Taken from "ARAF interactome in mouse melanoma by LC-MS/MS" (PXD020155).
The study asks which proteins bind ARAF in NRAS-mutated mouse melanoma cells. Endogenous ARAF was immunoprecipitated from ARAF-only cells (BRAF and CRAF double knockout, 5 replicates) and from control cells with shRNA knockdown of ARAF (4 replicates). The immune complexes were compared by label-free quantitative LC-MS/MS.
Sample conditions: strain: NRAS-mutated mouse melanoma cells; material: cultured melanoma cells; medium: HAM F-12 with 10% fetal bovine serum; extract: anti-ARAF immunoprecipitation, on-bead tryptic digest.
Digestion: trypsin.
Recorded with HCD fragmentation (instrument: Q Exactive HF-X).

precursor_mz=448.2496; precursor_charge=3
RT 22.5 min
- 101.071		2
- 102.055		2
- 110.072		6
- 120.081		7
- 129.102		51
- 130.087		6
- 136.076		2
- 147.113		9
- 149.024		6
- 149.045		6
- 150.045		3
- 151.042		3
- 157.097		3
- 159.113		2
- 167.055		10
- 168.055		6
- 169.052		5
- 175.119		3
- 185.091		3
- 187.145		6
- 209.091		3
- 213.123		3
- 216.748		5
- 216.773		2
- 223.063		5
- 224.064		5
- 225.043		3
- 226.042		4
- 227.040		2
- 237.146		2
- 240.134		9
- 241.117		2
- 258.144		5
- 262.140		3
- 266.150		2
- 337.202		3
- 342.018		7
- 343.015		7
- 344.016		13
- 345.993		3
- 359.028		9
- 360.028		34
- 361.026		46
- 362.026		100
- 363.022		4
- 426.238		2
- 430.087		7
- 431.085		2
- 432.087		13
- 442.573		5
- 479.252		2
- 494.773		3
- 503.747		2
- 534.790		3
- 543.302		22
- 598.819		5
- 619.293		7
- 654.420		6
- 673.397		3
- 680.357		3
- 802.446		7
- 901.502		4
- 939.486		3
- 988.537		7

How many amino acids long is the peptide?
11 residues long.

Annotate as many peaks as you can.
* 147.113 = y1+
* 673.397 = y5+
* 337.202 = y5++
* 802.446 = y6+
* 901.502 = y7+
* 988.537 = y8+
* 494.773 = y8++
* 543.302 = y9++
* 258.144 = b2+
* 534.790 = b9++
* 598.819 = b10++
* 129.102 = y1-H2O+
* 130.087 = y1-NH3+
* 240.134 = b2-H2O+
* 241.117 = b2-NH3+
* 442.573 = precursor-NH3+++
* 101.071 = immonium Q
* 102.055 = immonium E

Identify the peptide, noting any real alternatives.
1. KEPSVEERLQK - 99%

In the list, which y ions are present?
y1, y5, y6, y7, y8 and y9.

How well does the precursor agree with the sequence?
The m/z should be 448.2490 in theory, so the error is +1.3 ppm.

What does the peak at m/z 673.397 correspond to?
m/z 673.397 is y5+: the last 5 residues (ERLQK), charge 1+.

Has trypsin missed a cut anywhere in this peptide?
No cut occurred after K1 and R8, so the count is 2.